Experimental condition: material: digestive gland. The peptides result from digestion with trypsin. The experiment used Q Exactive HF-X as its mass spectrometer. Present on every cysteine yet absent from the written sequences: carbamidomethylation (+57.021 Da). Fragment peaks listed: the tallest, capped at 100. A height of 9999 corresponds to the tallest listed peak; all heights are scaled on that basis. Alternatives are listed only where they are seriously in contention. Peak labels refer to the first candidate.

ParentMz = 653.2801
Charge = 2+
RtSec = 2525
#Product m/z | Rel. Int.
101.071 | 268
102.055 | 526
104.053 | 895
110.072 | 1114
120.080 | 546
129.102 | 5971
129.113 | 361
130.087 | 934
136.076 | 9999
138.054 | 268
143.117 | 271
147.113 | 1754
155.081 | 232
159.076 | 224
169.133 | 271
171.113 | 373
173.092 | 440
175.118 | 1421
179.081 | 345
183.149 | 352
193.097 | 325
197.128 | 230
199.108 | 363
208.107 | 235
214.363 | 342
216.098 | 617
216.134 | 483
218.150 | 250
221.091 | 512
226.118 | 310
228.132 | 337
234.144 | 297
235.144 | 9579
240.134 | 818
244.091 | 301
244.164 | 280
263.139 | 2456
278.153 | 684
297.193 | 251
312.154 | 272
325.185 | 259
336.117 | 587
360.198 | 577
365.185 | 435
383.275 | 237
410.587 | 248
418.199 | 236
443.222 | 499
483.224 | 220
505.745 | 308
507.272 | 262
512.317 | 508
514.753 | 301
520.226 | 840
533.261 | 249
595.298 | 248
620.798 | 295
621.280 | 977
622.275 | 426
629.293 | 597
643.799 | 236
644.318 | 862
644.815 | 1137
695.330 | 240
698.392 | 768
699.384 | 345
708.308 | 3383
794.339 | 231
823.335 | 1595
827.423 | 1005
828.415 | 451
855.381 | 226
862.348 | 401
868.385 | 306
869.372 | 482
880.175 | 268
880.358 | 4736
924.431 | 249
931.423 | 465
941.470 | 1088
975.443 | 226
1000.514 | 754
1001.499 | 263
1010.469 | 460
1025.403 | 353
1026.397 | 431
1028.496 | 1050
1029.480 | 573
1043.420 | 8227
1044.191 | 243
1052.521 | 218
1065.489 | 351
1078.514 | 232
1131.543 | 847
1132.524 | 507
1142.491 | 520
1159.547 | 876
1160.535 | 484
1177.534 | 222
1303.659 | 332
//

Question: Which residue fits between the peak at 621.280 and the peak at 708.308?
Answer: Peak-to-peak difference 87.028; matches serine (S), residue mass 87.032.

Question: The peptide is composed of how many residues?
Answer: The peptide is 11 residues long.

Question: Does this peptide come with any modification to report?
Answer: The answer is no.

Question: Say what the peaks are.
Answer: 175.118 y1, 360.198 y3, 520.226 y4, 621.280 y5, 708.308 y6, 823.335 y7, 880.358 y8, 1043.420 y9, 1142.491 y10, 263.139 b2, 483.224 b4, 862.348 y8-18, 1025.403 y9-18, 1026.397 y9-17, 235.144 a2, 193.097 internal YG-28, 221.091 internal YG, 336.117 internal YGD, 101.071 imm Q, 129.113 imm R, 136.076 imm Y

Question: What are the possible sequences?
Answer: YVYGDSTCGQR (99%)

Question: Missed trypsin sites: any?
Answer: Zero missed sites.